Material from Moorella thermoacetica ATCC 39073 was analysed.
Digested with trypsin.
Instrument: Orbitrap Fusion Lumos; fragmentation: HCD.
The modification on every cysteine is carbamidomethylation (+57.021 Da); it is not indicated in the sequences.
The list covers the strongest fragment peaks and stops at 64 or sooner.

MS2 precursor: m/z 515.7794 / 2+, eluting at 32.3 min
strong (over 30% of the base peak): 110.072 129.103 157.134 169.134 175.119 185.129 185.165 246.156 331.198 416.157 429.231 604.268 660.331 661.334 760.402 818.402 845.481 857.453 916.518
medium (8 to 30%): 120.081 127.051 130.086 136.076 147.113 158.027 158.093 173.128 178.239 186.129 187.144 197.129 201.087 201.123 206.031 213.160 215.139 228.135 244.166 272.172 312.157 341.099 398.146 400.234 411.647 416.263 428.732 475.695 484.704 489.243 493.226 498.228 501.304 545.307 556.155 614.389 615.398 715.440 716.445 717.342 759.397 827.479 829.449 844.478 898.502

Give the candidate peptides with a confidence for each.
* LVTIDGADAR - confident, 99%

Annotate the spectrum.
175.119: y1
246.156: y2
489.243: y5
604.268: y6
818.402: y8
213.160: b2
158.093: y1-NH3
185.165: a2
Apparently also in the isolation window: GDPVDEAGLR (2+, m/z 514.76): y4 416.263, y5 545.307, y6 660.331, y7 759.397